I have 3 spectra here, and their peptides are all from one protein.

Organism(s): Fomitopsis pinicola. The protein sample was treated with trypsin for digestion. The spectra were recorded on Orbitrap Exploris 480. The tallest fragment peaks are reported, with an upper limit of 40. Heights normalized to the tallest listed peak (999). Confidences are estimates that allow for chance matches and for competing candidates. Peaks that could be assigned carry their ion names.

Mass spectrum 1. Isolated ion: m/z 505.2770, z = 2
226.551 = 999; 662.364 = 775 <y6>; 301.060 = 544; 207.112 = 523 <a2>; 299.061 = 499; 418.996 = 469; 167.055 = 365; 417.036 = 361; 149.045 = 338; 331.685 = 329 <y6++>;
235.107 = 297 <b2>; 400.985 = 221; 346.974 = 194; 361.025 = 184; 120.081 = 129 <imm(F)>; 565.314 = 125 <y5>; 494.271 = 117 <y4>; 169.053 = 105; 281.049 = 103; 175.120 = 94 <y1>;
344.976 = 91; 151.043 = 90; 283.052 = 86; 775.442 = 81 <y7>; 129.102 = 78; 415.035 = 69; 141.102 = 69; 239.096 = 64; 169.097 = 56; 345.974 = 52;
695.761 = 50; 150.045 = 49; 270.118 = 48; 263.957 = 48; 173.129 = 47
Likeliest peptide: SFLPAAFTR
Confidence in the match: very high, 99%

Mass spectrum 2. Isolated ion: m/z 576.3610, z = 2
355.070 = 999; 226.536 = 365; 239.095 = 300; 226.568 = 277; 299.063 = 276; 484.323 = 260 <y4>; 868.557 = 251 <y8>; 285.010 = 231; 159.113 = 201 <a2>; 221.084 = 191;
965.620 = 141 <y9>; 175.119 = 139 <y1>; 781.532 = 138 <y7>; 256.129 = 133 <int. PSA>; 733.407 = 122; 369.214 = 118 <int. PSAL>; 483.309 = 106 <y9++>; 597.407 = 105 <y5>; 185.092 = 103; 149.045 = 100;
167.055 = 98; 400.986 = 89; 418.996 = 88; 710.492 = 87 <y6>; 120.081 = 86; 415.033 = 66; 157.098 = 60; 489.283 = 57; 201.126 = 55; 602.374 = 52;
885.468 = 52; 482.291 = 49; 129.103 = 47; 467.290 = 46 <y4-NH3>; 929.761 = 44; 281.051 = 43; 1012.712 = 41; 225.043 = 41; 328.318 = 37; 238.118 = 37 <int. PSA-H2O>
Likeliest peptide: SVPSALIPLVR
Confidence in the match: very high, 99%

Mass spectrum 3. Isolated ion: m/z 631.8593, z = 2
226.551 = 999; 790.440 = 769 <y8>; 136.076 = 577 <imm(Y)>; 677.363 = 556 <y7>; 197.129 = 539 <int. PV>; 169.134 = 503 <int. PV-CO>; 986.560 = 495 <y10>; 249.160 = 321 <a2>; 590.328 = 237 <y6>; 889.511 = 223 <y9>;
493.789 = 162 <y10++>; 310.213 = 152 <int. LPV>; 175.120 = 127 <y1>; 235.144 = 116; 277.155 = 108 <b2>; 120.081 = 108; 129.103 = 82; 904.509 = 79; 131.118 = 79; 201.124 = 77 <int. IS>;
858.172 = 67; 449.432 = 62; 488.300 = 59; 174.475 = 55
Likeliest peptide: YLPVISGLSSAR
Confidence in the match: very high, 99%

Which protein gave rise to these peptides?
Very-long-chain (3R)-3-hydroxyacyl-CoA dehydratase (FOMPIDRAFT_1021776, S8EH73, Fomitopsis schrenkii).

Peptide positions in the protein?
SFLPAAFTR (60-68), YLPVISGLSSAR (69-80), SVPSALIPLVR (86-96).

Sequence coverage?
Sequence coverage: 32/299 residues, 11%.